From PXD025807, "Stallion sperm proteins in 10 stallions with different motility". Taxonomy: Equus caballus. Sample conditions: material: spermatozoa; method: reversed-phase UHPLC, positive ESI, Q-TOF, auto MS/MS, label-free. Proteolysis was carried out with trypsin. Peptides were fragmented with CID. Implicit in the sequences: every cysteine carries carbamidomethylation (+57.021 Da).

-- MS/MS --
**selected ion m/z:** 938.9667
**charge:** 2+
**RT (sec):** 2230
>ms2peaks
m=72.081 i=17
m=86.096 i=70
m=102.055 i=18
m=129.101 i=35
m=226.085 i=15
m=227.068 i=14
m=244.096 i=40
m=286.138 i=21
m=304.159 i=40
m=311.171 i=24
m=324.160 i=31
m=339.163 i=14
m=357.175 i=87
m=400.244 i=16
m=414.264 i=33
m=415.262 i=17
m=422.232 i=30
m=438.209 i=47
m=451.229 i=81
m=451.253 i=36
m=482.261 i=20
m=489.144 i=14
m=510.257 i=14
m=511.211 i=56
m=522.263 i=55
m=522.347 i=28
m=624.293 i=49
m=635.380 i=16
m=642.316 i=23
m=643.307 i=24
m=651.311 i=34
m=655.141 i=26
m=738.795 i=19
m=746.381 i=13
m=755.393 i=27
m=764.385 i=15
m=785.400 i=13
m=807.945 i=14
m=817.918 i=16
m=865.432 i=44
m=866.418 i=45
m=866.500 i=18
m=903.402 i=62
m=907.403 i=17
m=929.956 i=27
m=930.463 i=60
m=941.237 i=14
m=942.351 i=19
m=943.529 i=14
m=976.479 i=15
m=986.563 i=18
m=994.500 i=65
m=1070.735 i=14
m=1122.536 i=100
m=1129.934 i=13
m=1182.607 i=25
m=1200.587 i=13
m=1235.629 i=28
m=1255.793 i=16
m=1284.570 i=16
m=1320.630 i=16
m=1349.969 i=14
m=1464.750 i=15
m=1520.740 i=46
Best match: ENIGDLIQETLEAFER (99%)
Elemental formula: C81H129N21O30; Calculated mass: 1875.9214 Da; Share of listed intensity explained: 58%; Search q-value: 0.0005; Species: Equus caballus; Order taken from the database: E1-N2, G4-L6, E15-R16
Peaks accounted for: 86.096: imm L/I, 102.055: a1, 226.085: b2-H2O, 227.068: b2-NH3, 244.096: b2, 286.138: internal-IGD, 304.159: y2, 339.163: b3-H2O, 357.175: b3, 451.229: y3, 511.211: b5-H2O, 522.263: y4, 624.293: b6-H2O, 642.316: b6, 651.311: y5, 746.381: y6-H2O, 755.393: b7, 764.385: y6, 865.432: y7, 866.418: b8-NH3, 929.956: prec-H2O²⁺, 930.463: prec-NH3²⁺, 976.479: y8-H2O, 994.500: y8, 1122.536: y9, 1235.629: y10, 1520.740: y13